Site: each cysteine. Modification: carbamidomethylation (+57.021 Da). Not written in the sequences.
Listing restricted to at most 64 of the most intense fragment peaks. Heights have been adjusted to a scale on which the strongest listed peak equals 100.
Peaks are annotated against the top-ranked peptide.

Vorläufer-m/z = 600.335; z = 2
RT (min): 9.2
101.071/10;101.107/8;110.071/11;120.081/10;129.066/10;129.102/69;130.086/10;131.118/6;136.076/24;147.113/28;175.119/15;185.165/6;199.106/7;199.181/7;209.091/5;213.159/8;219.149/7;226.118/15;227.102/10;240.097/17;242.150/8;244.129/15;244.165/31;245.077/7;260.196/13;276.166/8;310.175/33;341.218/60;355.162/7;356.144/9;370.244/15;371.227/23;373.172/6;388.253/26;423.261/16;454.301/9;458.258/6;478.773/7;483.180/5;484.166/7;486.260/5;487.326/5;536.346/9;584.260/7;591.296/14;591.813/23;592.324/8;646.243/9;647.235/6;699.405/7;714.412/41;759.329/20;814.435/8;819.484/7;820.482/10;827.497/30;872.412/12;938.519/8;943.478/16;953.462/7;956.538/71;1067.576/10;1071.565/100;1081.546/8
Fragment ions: 101.107 a1, 175.119 y1, 226.118 b2-H2O, 227.102 b2-NH3, 244.129 b2, 276.166 y2, 355.162 b3-H2O, 356.144 b3-NH3, 373.172 b3, 458.258 a4, 478.773 y8^2, 486.260 b4, 584.260 b5-NH3, 714.412 y6, 827.497 y7, 956.538 y8, 1071.565 y9
Putative peptide: KDELDPLLTR (almost certain)
Modified residues: none
Share of listed intensity explained: 34%
Bond coverage: 6 of 9
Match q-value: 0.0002
Precursor neutral mass: 1198.655 Da
Residues whose order the peaks leave open: D5-L8

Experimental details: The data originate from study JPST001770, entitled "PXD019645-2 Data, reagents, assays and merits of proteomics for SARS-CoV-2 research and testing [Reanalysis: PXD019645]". Digestion was done with trypsin. The mass spectrometer was Orbitrap Fusion Lumos.